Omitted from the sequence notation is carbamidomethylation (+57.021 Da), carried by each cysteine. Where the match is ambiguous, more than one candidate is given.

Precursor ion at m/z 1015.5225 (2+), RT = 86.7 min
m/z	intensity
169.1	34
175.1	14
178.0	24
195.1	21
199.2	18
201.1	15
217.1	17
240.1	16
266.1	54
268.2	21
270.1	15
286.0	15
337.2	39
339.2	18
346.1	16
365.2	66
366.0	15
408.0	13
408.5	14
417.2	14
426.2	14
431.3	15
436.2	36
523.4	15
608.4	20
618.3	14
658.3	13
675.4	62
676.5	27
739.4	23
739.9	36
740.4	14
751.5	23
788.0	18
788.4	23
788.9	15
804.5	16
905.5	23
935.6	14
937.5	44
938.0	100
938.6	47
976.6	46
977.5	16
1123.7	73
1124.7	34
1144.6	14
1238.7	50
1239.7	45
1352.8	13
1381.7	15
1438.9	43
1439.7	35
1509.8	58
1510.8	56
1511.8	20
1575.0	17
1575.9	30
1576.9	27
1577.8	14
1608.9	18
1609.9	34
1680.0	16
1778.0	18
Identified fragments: [(1123.7, "y10+"), (675.4, "y6+"), (1509.8, "y14+"), (1510.8, "y14+ M+1"), (1238.7, "y11+"), (976.6, "y9+"), (1239.7, "y11+ M+1"), (937.5, "y18++"), (1438.9, "y13+"), (1439.7, "y13+ M+1"), (1124.7, "y10+ M+1"), (676.5, "y6+ M+1"), (905.5, "y8+"), (1608.9, "y15+"), (977.5, "y9+ M+1"), (804.5, "y7+"), (1680.0, "y16+"), (431.3, "y4+"), (175.1, "y1+"), (658.3, "y6-NH3+")]
ID: GVPPAVASLDFATEPFNAAR
Est. probability: 0.99
Modified residues: none; Calculated monoisotopic mass: 2029.0269 Da; Precursor error: +1.8 ppm; Intensity explained: 40%; Measured neutral mass: 2029.030 Da

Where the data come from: Proteins were digested with trypsin. How were the ions fragmented? By HCD. Fragment masses are of low resolution, good to about 0.5 m/z.